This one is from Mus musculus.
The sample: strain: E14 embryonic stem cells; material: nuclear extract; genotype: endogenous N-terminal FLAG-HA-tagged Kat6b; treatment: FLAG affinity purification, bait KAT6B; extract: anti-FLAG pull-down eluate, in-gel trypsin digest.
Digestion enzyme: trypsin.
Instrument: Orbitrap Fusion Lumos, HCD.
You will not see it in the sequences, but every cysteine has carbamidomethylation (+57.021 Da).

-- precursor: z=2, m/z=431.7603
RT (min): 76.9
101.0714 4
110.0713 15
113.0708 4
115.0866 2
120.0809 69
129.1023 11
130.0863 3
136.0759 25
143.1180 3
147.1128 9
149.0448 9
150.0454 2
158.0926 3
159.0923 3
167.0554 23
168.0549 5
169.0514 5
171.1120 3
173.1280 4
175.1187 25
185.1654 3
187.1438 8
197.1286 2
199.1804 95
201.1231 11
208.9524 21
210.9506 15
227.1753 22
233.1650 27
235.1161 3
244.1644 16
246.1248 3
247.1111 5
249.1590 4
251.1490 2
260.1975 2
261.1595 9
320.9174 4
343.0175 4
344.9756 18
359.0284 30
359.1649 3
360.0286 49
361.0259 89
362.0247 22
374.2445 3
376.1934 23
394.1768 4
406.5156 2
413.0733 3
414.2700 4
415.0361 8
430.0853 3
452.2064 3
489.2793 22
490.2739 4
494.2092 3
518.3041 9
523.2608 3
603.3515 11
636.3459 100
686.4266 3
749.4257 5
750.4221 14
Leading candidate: LIFLSNR
Confidence: 95%
Monoisotopic mass: 861.5072 Da
Precursor mass error: -1.4 ppm
Explained intensity: 46%
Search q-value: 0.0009
Source protein: eEF1A lysine and N-terminal methyltransferase (Mettl13, Q91YR5)
Species: Mus musculus
Neutral mass: 861.506 Da
Stretches of unproven order: S5-N6
Fragment matches:
101.0714 4 [none]
110.0713 15 [none]
113.0708 4 [none]
115.0866 2 [none]
120.0809 69 [Imm-F]
129.1023 11 [none]
130.0863 3 [none]
136.0759 25 [none]
143.1180 3 [none]
147.1128 9 [none]
149.0448 9 [none]
150.0454 2 [none]
158.0926 3 [y1-NH3]
159.0923 3 [none]
167.0554 23 [none]
168.0549 5 [none]
169.0514 5 [none]
171.1120 3 [none]
173.1280 4 [internal LS-CO]
175.1187 25 [y1]
185.1654 3 [none]
187.1438 8 [none]
197.1286 2 [none]
199.1804 95 [a2]
201.1231 11 [internal LS]
208.9524 21 [none]
210.9506 15 [none]
227.1753 22 [b2]
233.1650 27 [internal IF-CO]
235.1161 3 [none]
244.1644 16 [none]
246.1248 3 [none]
247.1111 5 [none]
249.1590 4 [none]
251.1490 2 [none]
260.1975 2 [none]
261.1595 9 [internal IF]
320.9174 4 [none]
343.0175 4 [none]
344.9756 18 [none]
359.0284 30 [none]
359.1649 3 [y3-NH3]
360.0286 49 [none]
361.0259 89 [none]
362.0247 22 [none]
374.2445 3 [b3]
376.1934 23 [y3]
394.1768 4 [none]
406.5156 2 [none]
413.0733 3 [none]
414.2700 4 [none]
415.0361 8 [none]
430.0853 3 [none]
452.2064 3 [none]
489.2793 22 [y4]
490.2739 4 [none]
494.2092 3 [none]
518.3041 9 [none]
523.2608 3 [none]
603.3515 11 [none]
636.3459 100 [y5]
686.4266 3 [none]
749.4257 5 [y6]
750.4221 14 [none]